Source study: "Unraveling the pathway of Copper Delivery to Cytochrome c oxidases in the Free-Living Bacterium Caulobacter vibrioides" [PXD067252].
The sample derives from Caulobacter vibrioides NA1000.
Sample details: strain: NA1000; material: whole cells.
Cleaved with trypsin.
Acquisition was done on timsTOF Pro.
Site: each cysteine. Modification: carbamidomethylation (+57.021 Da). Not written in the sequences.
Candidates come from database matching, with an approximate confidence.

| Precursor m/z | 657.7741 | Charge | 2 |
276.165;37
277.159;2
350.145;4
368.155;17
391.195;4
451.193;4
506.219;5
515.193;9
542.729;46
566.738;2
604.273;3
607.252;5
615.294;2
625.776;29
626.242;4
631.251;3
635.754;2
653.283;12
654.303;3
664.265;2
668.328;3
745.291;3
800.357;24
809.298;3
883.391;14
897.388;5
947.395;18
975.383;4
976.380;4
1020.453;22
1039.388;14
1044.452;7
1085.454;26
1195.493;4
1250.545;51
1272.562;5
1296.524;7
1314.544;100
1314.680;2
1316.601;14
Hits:
- TEHM[Oxidation]FFDDTR	0.99
PTMs: oxidation on M4
Formula: C56H79N15O20S
Share of listed intensity explained: 71%
Cleavages seen: 8 of 9
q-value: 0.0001
Protein: Pyruvate, phosphate dikinase (CCNA_01538, A0A0H3C7L8)
Protein positions: 582-591
Protein's organism: Caulobacter vibrioides
Peak labels: 276.165 [y2], 391.195 [y3], 506.219 [y4], 653.283 [y5], 800.357 [y6], 947.395 [y7], 542.729 [y8++], 607.252 [y9++], 368.155 [b3], 515.193 [b4], 1039.388 [b8], 883.391 [y7-CH4SO], 1020.453 [y8-CH4SO], 1195.493 [y9-H2O], 350.145 [b3-H2O], 451.193 [b4-CH4SO], 975.383 [b8-CH4SO], 625.776 [precursor-CH4SO++], 1314.544 [precursor], 976.380 [b8-CH4SO iso1]